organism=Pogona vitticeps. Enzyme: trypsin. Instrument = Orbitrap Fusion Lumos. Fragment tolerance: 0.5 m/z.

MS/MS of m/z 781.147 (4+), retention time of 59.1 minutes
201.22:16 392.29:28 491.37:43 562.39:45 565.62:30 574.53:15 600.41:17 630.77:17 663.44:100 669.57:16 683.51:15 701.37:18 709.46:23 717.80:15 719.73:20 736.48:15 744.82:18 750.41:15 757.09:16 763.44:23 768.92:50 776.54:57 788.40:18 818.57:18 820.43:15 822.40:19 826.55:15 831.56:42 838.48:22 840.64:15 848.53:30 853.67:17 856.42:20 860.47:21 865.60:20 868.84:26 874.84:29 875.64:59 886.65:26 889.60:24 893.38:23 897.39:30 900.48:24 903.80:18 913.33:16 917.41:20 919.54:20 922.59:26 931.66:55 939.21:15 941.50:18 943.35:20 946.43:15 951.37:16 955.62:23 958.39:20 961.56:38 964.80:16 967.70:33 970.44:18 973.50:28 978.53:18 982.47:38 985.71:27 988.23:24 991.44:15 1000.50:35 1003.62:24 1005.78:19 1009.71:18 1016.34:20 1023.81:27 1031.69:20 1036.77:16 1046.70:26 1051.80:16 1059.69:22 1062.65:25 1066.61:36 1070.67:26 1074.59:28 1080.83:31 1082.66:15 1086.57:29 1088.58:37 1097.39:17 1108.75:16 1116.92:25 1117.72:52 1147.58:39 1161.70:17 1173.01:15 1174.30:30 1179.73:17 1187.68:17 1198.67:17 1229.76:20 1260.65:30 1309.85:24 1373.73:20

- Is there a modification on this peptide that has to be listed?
  Yes. Mods: carbamidomethylation on C6 and carbamidomethylation on C29.

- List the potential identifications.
  DLAPKC[Carbamidomethyl]DVTFLLSEDGSGKGAALITAVGC[Carbamidomethyl]R
Assignment confidence: 99%

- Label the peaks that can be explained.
  a2 at 201.22, y3 at 392.29, y4 at 491.37, y5 at 562.39, b10^2 at 574.53, y6 at 663.44, y15^2 at 709.46, y7 at 776.54, y17^2 at 831.56, y8 at 889.60, y19^2 at 931.66, y20^2 at 988.23, b9 at 1000.50, y10 at 1031.69, y11-H2O at 1070.67, y11 at 1088.58, b10 at 1147.58, y23^2 at 1161.70, b11 at 1260.65, b12 at 1373.73

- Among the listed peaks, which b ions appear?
  b9, b10, b11 and b12.

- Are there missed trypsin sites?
  Count: 2. Location: after K5 and K19.